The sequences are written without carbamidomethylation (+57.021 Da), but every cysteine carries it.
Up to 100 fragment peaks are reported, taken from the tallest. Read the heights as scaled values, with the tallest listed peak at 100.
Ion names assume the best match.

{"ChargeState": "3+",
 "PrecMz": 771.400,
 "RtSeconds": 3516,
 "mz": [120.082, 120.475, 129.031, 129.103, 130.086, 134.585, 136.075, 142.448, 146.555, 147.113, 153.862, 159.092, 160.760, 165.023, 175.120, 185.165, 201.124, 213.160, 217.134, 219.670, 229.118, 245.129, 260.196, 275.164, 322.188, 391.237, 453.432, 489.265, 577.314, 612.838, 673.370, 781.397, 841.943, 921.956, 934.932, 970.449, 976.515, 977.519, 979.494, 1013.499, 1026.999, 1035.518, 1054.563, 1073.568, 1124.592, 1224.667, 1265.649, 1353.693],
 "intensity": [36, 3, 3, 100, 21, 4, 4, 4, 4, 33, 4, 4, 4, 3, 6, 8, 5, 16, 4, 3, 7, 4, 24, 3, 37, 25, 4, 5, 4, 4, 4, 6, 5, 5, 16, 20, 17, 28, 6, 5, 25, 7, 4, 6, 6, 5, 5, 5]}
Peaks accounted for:
147.11: y1
260.20: y2
1224.67: y10
612.84: y10++
1353.69: y11
841.94: y14++
921.96: y15++
1035.52: y17++
934.93: b15++
970.45: b16++
1027.00: b17++
129.10: y1-H2O
130.09: y1-NH3
120.08: F immonium
Best candidate: KNINCSIEESFQRFDAILK, 90%
Matched intensity: 54% | Cleavages seen: 9 of 18 | Measured neutral mass: 2311.178 Da

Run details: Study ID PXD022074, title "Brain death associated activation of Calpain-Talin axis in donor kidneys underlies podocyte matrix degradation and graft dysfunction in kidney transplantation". The sample analysed here came from Homo sapiens. The sample: run type: fraction series; material: kidney cortex biopsy, pooled; fraction: gel slice 17. Protease used: trypsin. Which instrument? Q Exactive HF.